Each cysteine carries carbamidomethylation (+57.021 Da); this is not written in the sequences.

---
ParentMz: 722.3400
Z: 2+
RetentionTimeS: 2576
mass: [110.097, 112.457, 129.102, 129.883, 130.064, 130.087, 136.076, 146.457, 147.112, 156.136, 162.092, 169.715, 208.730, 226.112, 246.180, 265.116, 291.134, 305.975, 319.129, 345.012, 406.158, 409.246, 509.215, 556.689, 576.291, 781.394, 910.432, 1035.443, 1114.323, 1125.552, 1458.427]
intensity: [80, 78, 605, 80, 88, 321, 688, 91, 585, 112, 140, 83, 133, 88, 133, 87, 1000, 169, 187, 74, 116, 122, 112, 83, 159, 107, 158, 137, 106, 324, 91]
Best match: [Delta:H(2)C(2)]-EYSKEGWEYVK
Confidence: 85%
Not ruled out: other [15%]
PTMs: an acetaldehyde adduct on the N-terminus
Theoretical neutral mass: 1442.6718 Da
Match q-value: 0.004
Precursor neutral mass: 1442.665 Da
Order not fixed by the main ion series: E1-Y2, G6-E8
Annotation: 147.112 [y1], 246.180 [y2], 409.246 [y3], 781.394 [y6], 910.432 [y7], 1125.552 [y9], 319.129 [b2], 406.158 [b3], 1035.443 [b8], 129.102 [y1-H2O], 130.087 [y1-NH3], 509.215 [b8-H2O^2], 291.134 [a2], 136.076 [immonium Y]

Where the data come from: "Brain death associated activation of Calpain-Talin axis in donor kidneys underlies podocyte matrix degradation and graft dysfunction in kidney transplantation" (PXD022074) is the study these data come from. Sampled organism(s): Homo sapiens. The sample: run type: fraction series; material: kidney cortex biopsy, pooled; fraction: gel slice 23. Proteolysis: trypsin. Data were collected on Q Exactive HF.